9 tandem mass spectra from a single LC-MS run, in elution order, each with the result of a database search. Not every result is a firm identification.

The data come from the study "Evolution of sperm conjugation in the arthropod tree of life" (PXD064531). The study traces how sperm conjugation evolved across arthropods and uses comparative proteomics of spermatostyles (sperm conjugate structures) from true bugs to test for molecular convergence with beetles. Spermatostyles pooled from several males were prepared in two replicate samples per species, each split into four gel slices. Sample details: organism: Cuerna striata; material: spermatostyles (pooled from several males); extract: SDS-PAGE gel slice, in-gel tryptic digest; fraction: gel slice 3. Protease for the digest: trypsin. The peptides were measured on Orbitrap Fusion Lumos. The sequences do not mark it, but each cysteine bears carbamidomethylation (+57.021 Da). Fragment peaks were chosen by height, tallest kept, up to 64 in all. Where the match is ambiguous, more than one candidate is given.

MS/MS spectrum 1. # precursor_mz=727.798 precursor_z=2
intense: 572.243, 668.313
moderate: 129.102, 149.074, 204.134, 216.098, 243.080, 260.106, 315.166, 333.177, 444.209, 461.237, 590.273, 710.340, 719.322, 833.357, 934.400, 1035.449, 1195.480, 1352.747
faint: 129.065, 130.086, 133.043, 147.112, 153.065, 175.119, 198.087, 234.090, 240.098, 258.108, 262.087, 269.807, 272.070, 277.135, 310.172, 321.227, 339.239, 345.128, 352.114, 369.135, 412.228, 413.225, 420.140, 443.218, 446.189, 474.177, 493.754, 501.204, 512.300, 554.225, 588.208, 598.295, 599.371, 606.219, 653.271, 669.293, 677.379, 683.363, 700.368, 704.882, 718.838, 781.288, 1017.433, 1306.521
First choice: MQCTTNEEQEGK
Confidence: 0.99
Monoisotopic mass: 1453.5813 Da | Matched intensity: 43%
Labelled peaks:
y1 147.112
y2 204.134
y3 333.177
y4 461.237
y5 590.273
y6 719.322
y7 833.357
y8 934.400
y9 1035.449
y10 1195.480
b2 260.106
b3 420.140
y1-H2O 129.102
y1-NH3 130.086
y3-H2O 315.166
y4-H2O 443.218
y4-NH3 444.209
y9-H2O 1017.433
y11-NH3 1306.521
y11-H2O^2 653.271
b2-NH3 243.080
int TTNE 446.189
C(cam) immonium 133.043

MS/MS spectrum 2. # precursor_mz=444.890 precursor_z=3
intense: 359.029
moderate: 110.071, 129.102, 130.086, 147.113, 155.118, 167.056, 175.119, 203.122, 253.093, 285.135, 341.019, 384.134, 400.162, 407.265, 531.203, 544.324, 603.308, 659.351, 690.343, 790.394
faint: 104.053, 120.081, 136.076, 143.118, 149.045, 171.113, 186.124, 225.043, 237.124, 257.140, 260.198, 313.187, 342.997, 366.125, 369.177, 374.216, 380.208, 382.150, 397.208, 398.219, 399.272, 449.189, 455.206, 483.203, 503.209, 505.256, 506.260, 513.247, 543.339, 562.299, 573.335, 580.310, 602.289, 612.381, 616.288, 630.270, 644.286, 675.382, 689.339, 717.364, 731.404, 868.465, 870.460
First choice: TYAEHDLNTIR
Confidence: 0.90
Monoisotopic mass: 1331.6470 Da | Matched intensity: 8%
Labelled peaks:
y1 175.119
y6 731.404
y7 868.465
y3-H2O^2 186.124
a2 237.124
H immonium 110.071
Y immonium 136.076
Probably co-isolated: VMDHFIK, 2+, precursor 445.23. Ions: y1 147.113, y2 260.198, y3 407.265, b4 483.203, y4 544.324, b5 630.270, y5 659.351, y6 790.394

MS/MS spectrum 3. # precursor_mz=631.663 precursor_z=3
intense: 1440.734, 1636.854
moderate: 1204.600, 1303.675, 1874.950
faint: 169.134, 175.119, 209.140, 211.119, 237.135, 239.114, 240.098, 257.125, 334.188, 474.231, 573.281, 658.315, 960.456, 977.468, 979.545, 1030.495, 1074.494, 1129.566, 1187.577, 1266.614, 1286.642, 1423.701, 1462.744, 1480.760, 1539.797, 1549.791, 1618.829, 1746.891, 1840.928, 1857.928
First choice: QQPVHVLNYRPSPSDR
Confidence: 0.99
Monoisotopic mass: 1891.9653 Da | Matched intensity: 79%
Labelled peaks:
y1 175.119
y4 474.231
y6 658.315
y10 1204.600
y11 1303.675
y12 1440.734
y13 1539.797
y14 1636.854
b2 257.125
y8-NH3 960.456
y9-NH3 1074.494
y10-NH3 1187.577
y11-NH3 1286.642
y12-NH3 1423.701
y15-H2O 1746.891
b2-H2O 239.114
b2-NH3 240.098
b5-NH3 573.281
int VH-CO 209.140
int VH 237.135
int PVH 334.188

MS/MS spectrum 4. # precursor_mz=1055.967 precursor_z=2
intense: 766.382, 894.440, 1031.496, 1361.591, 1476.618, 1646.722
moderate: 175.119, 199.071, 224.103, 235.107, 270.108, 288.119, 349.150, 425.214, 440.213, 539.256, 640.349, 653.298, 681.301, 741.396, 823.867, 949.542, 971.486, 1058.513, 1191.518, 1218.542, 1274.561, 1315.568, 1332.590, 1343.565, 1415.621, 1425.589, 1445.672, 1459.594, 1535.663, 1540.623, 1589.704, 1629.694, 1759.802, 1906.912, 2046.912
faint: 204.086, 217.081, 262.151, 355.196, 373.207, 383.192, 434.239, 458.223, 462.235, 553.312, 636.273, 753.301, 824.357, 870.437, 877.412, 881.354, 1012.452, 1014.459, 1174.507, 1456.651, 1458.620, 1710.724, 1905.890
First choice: ESAIGIDSM[+15.9949]CHQLNNYSR
Confidence: 0.99
Monoisotopic mass: 2109.9208 Da | Matched intensity: 63%
Labelled peaks:
y1 175.119
y2 262.151
y3 425.214
y4 539.256
y5 653.298
y6 766.382
y7 894.440
y8 1031.496
y9 1191.518
y11 1425.589
y12 1540.623
y14 1710.724
b2 217.081
b3 288.119
b5 458.223
b13 1458.620
y5-NH3 636.273
y7-NH3 877.412
y9-NH3 1174.507
y10-CH4SO 1274.561
y11-CH4SO 1361.591
y12-CH4SO 1476.618
y13-CH4SO 1589.704
y14-CH4SO 1646.722
b2-H2O 199.071
b3-H2O 270.108
b4-H2O 383.192
b5-H2O 440.213

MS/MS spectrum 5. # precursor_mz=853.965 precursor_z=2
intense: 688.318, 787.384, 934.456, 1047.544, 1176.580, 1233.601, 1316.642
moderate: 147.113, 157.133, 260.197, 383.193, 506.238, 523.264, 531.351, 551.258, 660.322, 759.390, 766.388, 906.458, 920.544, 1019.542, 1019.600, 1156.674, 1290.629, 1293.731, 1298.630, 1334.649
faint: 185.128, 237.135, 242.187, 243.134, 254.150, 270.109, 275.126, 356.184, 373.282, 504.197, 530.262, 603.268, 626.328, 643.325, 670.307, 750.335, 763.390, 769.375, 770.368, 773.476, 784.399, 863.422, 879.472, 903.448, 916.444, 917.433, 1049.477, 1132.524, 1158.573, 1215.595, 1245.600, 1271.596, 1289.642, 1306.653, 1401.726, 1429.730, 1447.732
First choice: ALNDHHVFLEGTILK
Confidence: 0.50
Other possibilities: ALNDHHVFLEGTLLK (confidence 0.50)
Mass alone cannot separate the I and L versions.
Labelled peaks under the best match:
y1 147.113
y2 260.197
y3 373.282
y5 531.351
y7 773.476
y8 920.544
y10 1156.674
y11 1293.731
b2 185.128
b5 551.258
b6 688.318
b7 787.384
b8 934.456
b9 1047.544
b10 1176.580
b11 1233.601
b12 1334.649
b13 1447.732
y2-H2O 242.187
b6-H2O 670.307
b7-H2O 769.375
b8-H2O 916.444
b8-NH3 917.433
b10-H2O 1158.573
b11-H2O 1215.595
b12-H2O 1316.642
b13-H2O 1429.730
a2 157.133
a5 523.264
a6 660.322
a7 759.390
a8 906.458
a9 1019.542
a12 1306.653
int HV 237.135
int LE 243.134
int HH 275.126
int NDHH 504.197

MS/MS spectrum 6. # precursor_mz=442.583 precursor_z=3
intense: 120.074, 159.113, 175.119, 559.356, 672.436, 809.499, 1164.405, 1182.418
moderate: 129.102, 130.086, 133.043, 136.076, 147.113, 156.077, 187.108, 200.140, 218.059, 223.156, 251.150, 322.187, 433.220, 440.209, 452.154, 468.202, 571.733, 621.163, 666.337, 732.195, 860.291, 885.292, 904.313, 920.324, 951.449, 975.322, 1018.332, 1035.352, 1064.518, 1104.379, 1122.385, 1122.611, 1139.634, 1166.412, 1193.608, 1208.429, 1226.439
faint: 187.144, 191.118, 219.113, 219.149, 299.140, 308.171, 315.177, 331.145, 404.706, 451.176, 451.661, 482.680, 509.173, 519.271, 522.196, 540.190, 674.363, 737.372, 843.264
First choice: SVCGLHLGTLLR
Confidence: 0.90
Monoisotopic mass: 1324.7285 Da | Matched intensity: 37%
Labelled peaks:
y1 175.119
y5 559.356
y6 672.436
y7 809.499
y10 1139.634
b2 187.108
y10-NH3 1122.611
a2 159.113
int GLH 308.171
int CGL 331.145
int CGLH 468.202
C(cam) immonium 133.043

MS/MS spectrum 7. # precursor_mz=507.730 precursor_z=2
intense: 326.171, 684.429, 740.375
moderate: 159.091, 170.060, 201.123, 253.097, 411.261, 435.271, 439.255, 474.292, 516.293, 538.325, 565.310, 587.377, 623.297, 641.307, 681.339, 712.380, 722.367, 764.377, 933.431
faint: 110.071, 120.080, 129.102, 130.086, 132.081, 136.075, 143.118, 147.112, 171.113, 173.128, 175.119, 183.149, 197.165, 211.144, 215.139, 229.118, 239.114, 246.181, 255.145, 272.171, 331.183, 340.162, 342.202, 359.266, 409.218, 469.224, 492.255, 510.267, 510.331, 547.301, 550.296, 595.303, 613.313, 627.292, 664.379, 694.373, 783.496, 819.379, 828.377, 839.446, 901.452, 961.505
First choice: WM[+15.9949]MDFIR
Confidence: 0.85
Monoisotopic mass: 1013.4463 Da | Matched intensity: 14%
Labelled peaks:
y1 175.119
y3 435.271
y4 550.296
y5 681.339
y6 828.377
y6-CH4SO 764.377
F immonium 120.080
W immonium 159.091

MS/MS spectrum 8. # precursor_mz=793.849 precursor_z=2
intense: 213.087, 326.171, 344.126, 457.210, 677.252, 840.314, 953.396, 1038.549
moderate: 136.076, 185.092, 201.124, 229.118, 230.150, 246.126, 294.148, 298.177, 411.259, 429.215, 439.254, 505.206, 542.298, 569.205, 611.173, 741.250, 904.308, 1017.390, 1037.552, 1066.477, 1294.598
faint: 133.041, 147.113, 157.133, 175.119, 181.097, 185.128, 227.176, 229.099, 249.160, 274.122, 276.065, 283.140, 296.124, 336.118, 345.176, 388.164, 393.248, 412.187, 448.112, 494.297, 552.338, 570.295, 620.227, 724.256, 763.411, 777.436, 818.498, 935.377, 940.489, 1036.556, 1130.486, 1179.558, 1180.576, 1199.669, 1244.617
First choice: MPDLILYGDCDM[+15.9949]K
Confidence: 0.99
Monoisotopic mass: 1585.6826 Da | Matched intensity: 65%
Labelled peaks:
y1 147.113
y2 294.148
y4 569.205
y6 741.250
y7 904.308
y8 1017.390
y9 1130.486
b2 229.099
b3 344.126
b4 457.210
b5 570.295
y2-CH4SO 230.150
y3-CH4SO 345.176
y4-CH4SO 505.206
y6-CH4SO 677.252
y7-CH4SO 840.314
y8-CH4SO 953.396
y9-CH4SO 1066.477
y11-CH4SO 1294.598
a4 429.215
a5 542.298
int PDL 326.171
int YGD 336.118
int PDLI 439.254
int GDCD 448.112
int PDLIL 552.338
Y immonium 136.076

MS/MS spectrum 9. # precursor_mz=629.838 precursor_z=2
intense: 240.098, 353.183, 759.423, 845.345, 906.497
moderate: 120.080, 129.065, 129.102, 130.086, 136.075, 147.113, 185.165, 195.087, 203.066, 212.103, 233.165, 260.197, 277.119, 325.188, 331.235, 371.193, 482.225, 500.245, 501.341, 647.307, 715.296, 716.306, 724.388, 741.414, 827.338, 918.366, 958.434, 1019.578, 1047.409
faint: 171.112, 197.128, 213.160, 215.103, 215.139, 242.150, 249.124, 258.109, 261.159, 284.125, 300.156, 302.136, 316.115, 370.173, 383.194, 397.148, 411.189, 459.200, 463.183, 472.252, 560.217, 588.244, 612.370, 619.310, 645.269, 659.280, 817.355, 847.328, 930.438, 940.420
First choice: [-17.0265]-QQLFEEGLAIK
Confidence: 0.99
Monoisotopic mass: 1257.6605 Da | Matched intensity: 63%
Labelled peaks:
y1 147.113
y2 260.197
y3 331.235
y5 501.341
y7 759.423
y8 906.497
y9 1019.578
b2 240.098
b3 353.183
b4 500.245
y1-H2O 129.102
y1-NH3 130.086
y6-H2O 612.370
y7-H2O 741.414
a2 212.103
a3 325.188
int GL 171.112
int LF-CO 233.165
int QL 242.150
int FE-CO 249.124
int LF 261.159
int FE 277.119
int EGL 300.156
int EEG 316.115
int EGLA 371.193
int FEEG 463.183
F immonium 120.080